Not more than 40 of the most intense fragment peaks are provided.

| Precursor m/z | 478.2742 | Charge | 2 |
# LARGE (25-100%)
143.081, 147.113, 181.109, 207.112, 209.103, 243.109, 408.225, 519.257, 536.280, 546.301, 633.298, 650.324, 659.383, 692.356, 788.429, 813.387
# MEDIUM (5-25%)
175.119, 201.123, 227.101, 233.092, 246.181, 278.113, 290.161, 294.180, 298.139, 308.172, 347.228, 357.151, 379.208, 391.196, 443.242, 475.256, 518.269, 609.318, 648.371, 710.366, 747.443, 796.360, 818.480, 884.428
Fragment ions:
mz,ion
147.11,y1
246.18,y2
347.23,y3
648.37,y6
747.44,y7
818.48,y8
209.10,b2
308.17,b3
379.21,b4
609.32,b6
710.37,b7
290.16,b3-H2O
692.36,b7-H2O
181.11,a2
Possible identities:
#1 HAVAVMTVK (firm, 99%)
Modified residues: none
Elemental formula: C42H74N12O11S
Monoisotopic mass: 954.5321 Da
Matched intensity: 31%
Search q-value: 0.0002
Protein: Serine/threonine-protein kinase RIO1 (Riok1, A0A0G2K5L3)
Position in protein: 369-377
Taxon: Rattus norvegicus
Observed mass: 954.534 Da
Stretches of unproven order: V5-M6

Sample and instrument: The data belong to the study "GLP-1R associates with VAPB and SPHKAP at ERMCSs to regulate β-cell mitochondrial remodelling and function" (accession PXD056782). Species of origin: Rattus norvegicus. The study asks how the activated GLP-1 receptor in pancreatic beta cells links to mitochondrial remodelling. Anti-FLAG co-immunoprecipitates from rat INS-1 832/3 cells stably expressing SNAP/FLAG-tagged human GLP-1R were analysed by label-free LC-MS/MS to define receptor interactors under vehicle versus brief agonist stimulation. The proteins were cleaved with trypsin. The measurements used Q Exactive as the mass spectrometer and HCD for fragmentation.